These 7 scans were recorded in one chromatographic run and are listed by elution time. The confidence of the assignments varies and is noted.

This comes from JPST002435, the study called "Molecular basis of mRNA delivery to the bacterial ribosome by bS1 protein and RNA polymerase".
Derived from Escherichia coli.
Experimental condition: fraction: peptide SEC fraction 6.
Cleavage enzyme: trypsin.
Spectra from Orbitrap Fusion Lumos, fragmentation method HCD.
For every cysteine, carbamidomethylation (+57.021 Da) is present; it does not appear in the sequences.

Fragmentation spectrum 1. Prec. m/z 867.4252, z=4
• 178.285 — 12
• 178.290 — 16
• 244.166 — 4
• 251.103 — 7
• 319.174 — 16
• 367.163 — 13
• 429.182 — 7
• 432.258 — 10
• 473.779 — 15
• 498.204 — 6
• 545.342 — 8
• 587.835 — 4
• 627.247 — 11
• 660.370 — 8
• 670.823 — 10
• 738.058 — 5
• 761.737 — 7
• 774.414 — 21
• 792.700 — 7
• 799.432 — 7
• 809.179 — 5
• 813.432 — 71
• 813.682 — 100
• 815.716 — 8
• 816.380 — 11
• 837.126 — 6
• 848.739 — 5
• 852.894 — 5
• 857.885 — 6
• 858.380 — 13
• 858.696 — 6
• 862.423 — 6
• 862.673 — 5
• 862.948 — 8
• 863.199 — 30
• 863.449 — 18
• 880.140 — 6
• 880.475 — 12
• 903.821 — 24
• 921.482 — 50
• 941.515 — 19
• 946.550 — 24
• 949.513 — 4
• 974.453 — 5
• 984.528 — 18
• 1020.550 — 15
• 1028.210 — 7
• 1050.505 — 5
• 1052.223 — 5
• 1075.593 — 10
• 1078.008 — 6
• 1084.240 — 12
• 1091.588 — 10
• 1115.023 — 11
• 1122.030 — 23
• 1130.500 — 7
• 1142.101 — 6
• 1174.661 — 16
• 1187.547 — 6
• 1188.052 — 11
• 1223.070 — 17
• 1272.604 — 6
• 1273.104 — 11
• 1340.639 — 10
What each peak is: 319.174 -> y3 +GSR | 432.258 -> y4 +L | 545.342 -> y5 +I | 660.370 -> y6 +D | 774.414 -> y7 +N | 921.482 -> y8 +F | 1020.550 -> y9 +V | 1091.588 -> y10 +A | 1115.023 -> b22++ | 792.700 -> b23+++ +M[Oxidation] | 816.380 -> b24+++ +A
Best hit: SLEANNGHDGTWIAHPGLADTAM[Oxidation]AVFNDILGSR
ID confidence: probable
Close rivals: none found
Protein match: Malate synthase A (aceB, P08997)
Protein's organism: Escherichia coli
Residues the ladder does not order: S1-A22, G31-R33

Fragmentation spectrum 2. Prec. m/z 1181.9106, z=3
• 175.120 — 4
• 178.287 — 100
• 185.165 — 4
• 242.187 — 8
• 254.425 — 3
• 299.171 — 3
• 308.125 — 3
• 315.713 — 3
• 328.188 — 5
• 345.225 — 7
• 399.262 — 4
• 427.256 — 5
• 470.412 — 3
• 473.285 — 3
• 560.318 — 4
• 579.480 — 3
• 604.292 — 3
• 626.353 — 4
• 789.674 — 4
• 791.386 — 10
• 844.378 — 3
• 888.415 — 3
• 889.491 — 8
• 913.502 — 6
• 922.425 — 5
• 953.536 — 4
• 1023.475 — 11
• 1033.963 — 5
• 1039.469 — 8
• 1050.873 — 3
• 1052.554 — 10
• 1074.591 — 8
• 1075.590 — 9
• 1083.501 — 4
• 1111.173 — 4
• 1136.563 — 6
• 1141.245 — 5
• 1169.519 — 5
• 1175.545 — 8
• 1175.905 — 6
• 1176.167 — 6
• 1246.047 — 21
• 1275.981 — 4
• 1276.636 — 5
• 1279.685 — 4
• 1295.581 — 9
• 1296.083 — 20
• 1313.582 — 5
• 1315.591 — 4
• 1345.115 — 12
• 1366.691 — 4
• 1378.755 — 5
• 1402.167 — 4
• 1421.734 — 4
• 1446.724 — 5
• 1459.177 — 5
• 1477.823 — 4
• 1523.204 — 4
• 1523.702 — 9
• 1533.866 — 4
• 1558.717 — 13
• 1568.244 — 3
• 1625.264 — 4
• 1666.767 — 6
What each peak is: 604.292 -> y6 | 913.502 -> y9 +PVI | 1276.636 -> y12 +MMT | 1446.724 -> y14 +GI | 1246.047 -> y23++ | 1295.581 -> y24++ +V | 1345.115 -> y25++ +V | 1459.177 -> y27++ +DL | 1523.204 -> y28++ +Q | 1558.717 -> y29++ +A | 328.188 -> b3 +LVD | 427.256 -> b4 +V | 626.353 -> b6 +AQ | 953.536 -> b9 +DLV | 1315.591 -> b24++ | 185.165 -> a2 | 399.262 -> a4 | 299.171 -> int VAQ | 1296.083 -> y24++ iso1 | 1523.702 -> y28++ iso1
Best hit: LVDVAQDLVVTEDDCGTHEGIMMTPVIEGGDVK isolated at M+1
ID confidence: probable
Close rivals: none found
Residues the ladder does not order: L1-D3, D7-L8, T11-E19, G20-I21, M22-T24, P25-I27, E28-K33

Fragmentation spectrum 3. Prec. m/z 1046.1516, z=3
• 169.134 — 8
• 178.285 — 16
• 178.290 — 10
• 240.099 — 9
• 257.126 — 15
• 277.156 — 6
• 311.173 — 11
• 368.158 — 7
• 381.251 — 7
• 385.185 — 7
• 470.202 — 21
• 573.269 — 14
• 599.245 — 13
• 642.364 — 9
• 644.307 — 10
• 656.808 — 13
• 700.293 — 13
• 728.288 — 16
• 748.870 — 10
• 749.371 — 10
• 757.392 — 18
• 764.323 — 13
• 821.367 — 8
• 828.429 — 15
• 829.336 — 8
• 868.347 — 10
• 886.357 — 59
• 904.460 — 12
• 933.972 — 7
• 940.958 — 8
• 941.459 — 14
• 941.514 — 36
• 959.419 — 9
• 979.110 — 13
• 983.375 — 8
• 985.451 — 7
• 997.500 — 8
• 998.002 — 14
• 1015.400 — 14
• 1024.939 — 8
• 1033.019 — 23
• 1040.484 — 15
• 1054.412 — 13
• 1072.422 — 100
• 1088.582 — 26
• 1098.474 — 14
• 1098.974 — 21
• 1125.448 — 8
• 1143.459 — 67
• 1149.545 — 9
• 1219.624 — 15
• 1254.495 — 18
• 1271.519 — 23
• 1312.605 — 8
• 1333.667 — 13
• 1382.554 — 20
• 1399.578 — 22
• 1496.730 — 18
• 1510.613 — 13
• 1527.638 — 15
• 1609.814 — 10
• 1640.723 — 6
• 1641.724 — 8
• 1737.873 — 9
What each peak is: 1496.730 -> y14 | 748.870 -> y14++ | 1609.814 -> y15 +I | 749.371 -> y14++ iso1
Best hit: IAQMCLCEFCVDITSMKVAERTGSSDK
ID confidence: possible
Close rivals: none found

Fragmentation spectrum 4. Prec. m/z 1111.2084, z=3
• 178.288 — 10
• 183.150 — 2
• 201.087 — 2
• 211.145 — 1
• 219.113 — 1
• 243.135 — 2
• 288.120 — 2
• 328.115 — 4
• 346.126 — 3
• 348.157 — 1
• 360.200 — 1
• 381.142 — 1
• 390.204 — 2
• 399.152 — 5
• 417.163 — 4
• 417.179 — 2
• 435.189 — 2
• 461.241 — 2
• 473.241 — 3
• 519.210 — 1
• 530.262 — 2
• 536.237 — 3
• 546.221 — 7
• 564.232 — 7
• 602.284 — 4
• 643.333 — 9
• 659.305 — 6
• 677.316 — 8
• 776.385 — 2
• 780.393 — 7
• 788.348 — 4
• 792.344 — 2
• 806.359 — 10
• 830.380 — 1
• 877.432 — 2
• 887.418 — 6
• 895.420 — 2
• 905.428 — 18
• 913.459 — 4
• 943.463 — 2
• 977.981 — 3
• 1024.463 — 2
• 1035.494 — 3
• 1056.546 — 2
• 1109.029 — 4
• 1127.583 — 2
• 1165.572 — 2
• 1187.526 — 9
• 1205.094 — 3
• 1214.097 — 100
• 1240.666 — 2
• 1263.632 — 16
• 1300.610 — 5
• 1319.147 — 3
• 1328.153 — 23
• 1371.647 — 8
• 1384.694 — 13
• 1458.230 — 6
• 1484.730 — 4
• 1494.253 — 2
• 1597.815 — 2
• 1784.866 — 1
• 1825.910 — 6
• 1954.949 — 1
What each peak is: 360.200 -> y3 +ANR | 643.333 -> y5 +PW | 780.393 -> y6 +H | 895.420 -> y7 +D | 1024.463 -> y8 +E | 1187.526 -> y9 +Y | 1300.610 -> y10 +I | 1371.647 -> y11 +A | 1484.730 -> y12 +L | 1597.815 -> y13 +L | 1825.910 -> y15 +PM | 913.459 -> y15++ | 1954.949 -> y16 +E | 977.981 -> y16++ | 1035.494 -> y17++ +D | 1109.029 -> y18++ +F | 1165.572 -> y19++ +L | 1214.097 -> y20++ +P | 1263.632 -> y21++ +V | 1328.153 -> y22++ +E | 1384.694 -> y23++ +I | 1458.230 -> y24++ +F | 346.126 -> b3 +ESE | 417.163 -> b4 +A | 564.232 -> b5 +F | 677.316 -> b6 +I | 806.359 -> b7 +E | 905.428 -> b8 +V | 1205.094 -> y20-H2O++ | 1319.147 -> y22-H2O++ | 328.115 -> b3-H2O | 399.152 -> b4-H2O | 546.221 -> b5-H2O | 659.305 -> b6-H2O | 788.348 -> b7-H2O | 887.418 -> b8-H2O | 536.237 -> a5 | 877.432 -> a8 | 183.150 -> int PL-CO | 201.087 -> int EA | 211.145 -> int PL | 219.113 -> int AF | 243.135 -> int IE | 288.120 -> int SEA | 348.157 -> int EAF | 390.204 -> int FIE | 435.189 -> int SEAF | 461.241 -> int EAFI | 473.241 -> int PLFD | 602.284 -> int PLFDE
Best hit: ESEAFIEVPLFDEPMLLAIYEDHPWANR
ID confidence: confident
Close rivals: none found
Protein match: Hydrogen peroxide-inducible genes activator (oxyR, P0ACQ6)
Protein's organism: Escherichia coli
Residues the ladder does not order: E1-E3, P14-M15, P24-W25, A26-R28

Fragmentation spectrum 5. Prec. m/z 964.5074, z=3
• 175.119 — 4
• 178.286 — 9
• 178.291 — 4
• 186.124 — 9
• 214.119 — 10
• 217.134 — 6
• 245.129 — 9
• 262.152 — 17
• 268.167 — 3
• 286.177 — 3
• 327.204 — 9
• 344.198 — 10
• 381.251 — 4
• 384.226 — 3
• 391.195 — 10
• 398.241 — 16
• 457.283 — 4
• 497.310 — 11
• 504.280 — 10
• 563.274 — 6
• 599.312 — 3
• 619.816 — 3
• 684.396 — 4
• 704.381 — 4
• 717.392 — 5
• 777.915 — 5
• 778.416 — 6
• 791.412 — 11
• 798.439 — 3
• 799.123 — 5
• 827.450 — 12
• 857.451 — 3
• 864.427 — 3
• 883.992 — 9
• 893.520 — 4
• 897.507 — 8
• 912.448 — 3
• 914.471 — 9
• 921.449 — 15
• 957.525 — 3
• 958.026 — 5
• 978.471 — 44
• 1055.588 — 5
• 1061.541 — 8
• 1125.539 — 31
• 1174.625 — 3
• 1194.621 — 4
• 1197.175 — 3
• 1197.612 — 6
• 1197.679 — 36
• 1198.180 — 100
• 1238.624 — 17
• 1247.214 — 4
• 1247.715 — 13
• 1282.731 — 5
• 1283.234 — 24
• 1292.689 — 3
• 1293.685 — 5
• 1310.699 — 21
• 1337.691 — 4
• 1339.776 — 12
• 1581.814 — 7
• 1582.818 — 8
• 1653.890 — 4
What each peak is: 175.119 -> y1 +R | 262.152 -> y2 +S | 391.195 -> y3 +E | 504.280 -> y4 +L | 717.392 -> y6 +NV | 864.427 -> y7 +M[Oxidation] | 921.449 -> y8 +G | 978.471 -> y9 +G | 1125.539 -> y10 +F | 563.274 -> y10++ | 1238.624 -> y11 +L | 619.816 -> y11++ | 1337.691 -> y12 +V | 1581.814 -> y14 +PF | 791.412 -> y14++ | 286.177 -> b3 +VVS | 684.396 -> b7 | 798.439 -> b8 +N | 897.507 -> b9 +V | 1197.612 -> b12 +AND | 1310.699 -> b13 +L | 1653.890 -> b16 +PFV | 857.451 -> y8-CH4SO | 914.471 -> y9-CH4SO | 1061.541 -> y10-CH4SO | 1174.625 -> y11-CH4SO | 268.167 -> b3-H2O | 381.251 -> b4-H2O | 1292.689 -> b13-H2O | 217.134 -> int PF-CO | 245.129 -> int PF | 344.198 -> int PFV | 457.283 -> int LPFV | 1293.685 -> b13-H2O iso1 | 1582.818 -> y14 iso1
Best hit: VVSIGDINVANDLPFVLFGGM[Oxidation]NVLESR
ID confidence: confident
Close rivals: none found
Protein match: 2-dehydro-3-deoxyphosphooctonate aldolase (kdsA, Q8XDE7)
Protein's organism: Escherichia coli
Residues the ladder does not order: V1-S3, I4-I7, A10-D12, P14-F15, N22-V23
Probably mixed in: NVIAVPDSLTSQLLAALKPLIDQGGLSR (3+), giving 214.119 -> b2 | 327.204 -> b3 | 398.241 -> b4 | 497.310 -> b5 | 1055.588 -> y10

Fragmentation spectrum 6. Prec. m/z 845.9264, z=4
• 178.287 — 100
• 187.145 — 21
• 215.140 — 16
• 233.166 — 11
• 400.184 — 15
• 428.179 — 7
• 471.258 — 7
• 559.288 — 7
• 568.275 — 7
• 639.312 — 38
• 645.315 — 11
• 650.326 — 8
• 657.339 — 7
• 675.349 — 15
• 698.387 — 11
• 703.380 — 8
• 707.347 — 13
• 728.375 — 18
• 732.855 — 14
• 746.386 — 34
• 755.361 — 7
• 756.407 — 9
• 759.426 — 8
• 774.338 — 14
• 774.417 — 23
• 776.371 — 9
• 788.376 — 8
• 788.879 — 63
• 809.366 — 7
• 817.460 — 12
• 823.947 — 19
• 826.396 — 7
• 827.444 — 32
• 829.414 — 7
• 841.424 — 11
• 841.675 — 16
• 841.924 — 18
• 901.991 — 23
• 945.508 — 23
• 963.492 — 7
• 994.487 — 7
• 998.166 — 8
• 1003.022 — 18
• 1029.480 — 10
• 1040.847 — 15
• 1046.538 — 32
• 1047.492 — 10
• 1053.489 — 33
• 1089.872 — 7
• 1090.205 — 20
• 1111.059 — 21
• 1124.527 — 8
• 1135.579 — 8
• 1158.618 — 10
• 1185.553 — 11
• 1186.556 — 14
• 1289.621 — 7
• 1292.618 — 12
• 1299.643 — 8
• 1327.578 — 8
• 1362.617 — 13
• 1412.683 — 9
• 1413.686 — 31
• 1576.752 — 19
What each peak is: 1158.618 -> y10 | 759.426 -> y13++ +LFV | 823.947 -> y14++ +E | 901.991 -> y16++ +GV | 945.508 -> y17++ +S | 1003.022 -> y18++ +D | 1046.538 -> y19++ +S | 1111.059 -> y20++ +E | 1040.847 -> y28+++ | 1089.872 -> y29+++ +F | 1047.492 -> b9 | 1289.621 -> b11 +IE | 645.315 -> b11++ | 1029.480 -> b9-H2O | 809.366 -> b15-H2O++ | 1053.489 -> b19-H2O++ | 233.166 -> a2 | 841.424 -> precursor-H2O++++ | 841.675 -> precursor-NH3++++ | 841.924 -> precursor-NH3++++ iso1 | 1090.205 -> y29+++ iso1
Best hit: IFETNHAFSIESDSGVELFVHFGIDTVELK
ID confidence: probable
Close rivals: none found
Protein match: PTS system glucose-specific EIIA component (crr, P69783)
Protein's organism: Escherichia coli
Residues the ladder does not order: E3-S9, G15-V16, L18-V20, H21-K30

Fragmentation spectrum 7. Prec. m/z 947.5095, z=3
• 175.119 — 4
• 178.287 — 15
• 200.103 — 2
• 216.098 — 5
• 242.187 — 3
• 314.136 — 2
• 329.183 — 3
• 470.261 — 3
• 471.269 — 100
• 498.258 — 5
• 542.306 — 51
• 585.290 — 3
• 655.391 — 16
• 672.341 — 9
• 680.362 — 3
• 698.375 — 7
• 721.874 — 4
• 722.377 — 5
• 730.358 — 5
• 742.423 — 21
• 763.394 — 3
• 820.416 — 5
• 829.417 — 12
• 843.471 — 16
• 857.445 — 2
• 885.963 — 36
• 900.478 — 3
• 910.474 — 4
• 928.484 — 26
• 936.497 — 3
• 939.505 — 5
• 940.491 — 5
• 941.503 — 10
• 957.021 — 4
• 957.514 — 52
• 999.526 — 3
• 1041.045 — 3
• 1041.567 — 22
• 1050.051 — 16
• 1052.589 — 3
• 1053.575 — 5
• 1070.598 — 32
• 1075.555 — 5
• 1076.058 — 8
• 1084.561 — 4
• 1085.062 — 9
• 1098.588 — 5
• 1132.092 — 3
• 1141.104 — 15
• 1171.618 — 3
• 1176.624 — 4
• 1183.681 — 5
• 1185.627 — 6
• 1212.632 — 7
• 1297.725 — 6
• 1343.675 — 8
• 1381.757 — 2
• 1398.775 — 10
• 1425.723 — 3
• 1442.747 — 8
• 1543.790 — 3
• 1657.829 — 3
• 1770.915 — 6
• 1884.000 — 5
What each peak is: 175.119 -> y1 +R | 471.269 -> y4 +PAQ | 542.306 -> y5 +A | 655.391 -> y6 +I | 742.423 -> y7 +S | 843.471 -> y8 +T | 957.514 -> y9 +N | 1070.598 -> y10 +I | 1183.681 -> y11 +L | 1297.725 -> y12 +N | 1398.775 -> y13 +T | 900.478 -> y17++ | 957.021 -> y18++ +L | 498.258 -> b5 | 585.290 -> b6 +S | 698.375 -> b7 +L | 829.417 -> b8 +M | 928.484 -> b9 +V | 1041.567 -> b10 +L | 1098.588 -> b11 +G | 1212.632 -> b12 +N | 1343.675 -> b13 +M | 1442.747 -> b14 +V | 1543.790 -> b15 +T | 1657.829 -> b16 +N | 1770.915 -> b17 +L | 1884.000 -> b18 +I | 939.505 -> y9-H2O | 940.491 -> y9-NH3 | 1052.589 -> y10-H2O | 1053.575 -> y10-NH3 | 1381.757 -> y13-NH3 | 680.362 -> b7-H2O | 910.474 -> b9-H2O | 1425.723 -> b14-NH3 | 470.261 -> a5 | 941.503 -> precursor-H2O+++ | 200.103 -> int AQ | 216.098 -> int TN | 314.136 -> int PTD | 329.183 -> int TNL
Best hit: APTDLSLMVLGNMVTNLINTSIAPAQR
ID confidence: confident
Close rivals: none found
Protein match: UPF0352 protein YejL (yejL, P0AD26)
Protein's organism: Escherichia coli
Residues the ladder does not order: A1-L5, P24-Q26